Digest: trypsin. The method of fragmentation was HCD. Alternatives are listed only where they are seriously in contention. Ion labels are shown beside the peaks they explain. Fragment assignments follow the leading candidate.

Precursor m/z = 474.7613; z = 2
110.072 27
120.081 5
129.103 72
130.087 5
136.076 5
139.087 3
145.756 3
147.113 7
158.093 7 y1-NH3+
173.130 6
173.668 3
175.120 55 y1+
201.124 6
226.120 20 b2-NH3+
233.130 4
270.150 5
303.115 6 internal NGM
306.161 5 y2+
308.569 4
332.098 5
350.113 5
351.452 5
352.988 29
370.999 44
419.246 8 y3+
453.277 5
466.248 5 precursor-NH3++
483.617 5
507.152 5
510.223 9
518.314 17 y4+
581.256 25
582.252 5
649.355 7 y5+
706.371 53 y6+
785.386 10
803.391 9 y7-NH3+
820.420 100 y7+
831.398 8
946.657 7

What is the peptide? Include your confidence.
KNGMVIMR
Conf.: near certain, 99%

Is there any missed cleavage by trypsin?
Missed cleavage count: 1; located after K1.

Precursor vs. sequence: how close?
Since the calculated m/z is 474.7595, the error works out to +3.8 ppm.